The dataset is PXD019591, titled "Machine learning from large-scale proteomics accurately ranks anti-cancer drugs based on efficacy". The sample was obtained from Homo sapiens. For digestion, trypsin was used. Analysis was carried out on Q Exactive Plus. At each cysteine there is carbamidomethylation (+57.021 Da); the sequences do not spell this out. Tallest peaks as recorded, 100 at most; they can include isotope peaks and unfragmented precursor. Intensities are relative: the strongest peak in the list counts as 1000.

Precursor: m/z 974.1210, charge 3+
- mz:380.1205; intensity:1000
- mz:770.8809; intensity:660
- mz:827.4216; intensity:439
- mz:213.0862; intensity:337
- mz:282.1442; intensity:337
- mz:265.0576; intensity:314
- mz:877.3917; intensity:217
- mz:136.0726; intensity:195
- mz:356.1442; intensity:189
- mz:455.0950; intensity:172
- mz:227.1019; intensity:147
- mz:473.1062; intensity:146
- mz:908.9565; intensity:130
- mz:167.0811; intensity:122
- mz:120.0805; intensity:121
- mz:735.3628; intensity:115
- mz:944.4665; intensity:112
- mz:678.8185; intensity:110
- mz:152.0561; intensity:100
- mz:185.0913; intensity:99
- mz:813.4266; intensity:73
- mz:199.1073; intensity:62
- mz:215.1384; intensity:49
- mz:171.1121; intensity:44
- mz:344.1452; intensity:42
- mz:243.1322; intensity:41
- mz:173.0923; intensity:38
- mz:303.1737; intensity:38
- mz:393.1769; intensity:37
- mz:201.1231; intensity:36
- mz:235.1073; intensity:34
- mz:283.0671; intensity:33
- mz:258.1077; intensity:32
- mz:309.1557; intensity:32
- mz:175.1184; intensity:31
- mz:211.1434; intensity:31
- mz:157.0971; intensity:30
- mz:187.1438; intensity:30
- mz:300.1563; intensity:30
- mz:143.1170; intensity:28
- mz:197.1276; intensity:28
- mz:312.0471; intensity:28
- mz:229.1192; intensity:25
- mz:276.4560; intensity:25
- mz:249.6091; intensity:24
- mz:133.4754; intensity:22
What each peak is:
m/z 283.0671: y2+
m/z 380.1205: y3+
m/z 173.0923: b2+
m/z 678.8185: b11++
m/z 735.3628: b12++
m/z 770.8809: b13++
m/z 827.4216: b14++
m/z 908.9565: b15++
m/z 944.4665: b16++
m/z 185.0913: y2-H3PO4+
m/z 265.0576: y2-H2O+
m/z 282.1442: y3-H3PO4+
m/z 187.1438: int TL-CO
m/z 197.1276: int TL-H2O
m/z 199.1073: int PE-CO
m/z 211.1434: int LP
m/z 215.1384: int TL
m/z 227.1019: int PE
m/z 235.1073: int YA
m/z 258.1077: int EQ
m/z 356.1442: int PEE
m/z 120.0805: Imm-F
m/z 136.0726: Imm-Y
Top candidate: TAEQYQFLHHTLALYAGQLPEEPS[+79.9663]P
Estimated probability: 90%
Elemental formula: C130H191N32O43P; Mass error: -2.4 ppm; Share of listed intensity explained: 72%; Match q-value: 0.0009; Source protein: Tyrosine-protein phosphatase non-receptor type 7 (PTPN7, P35236); Residues: 336-360; Organism: Homo sapiens; Neutral mass: 2919.341 Da; Cleavage: one end was not made by the enzyme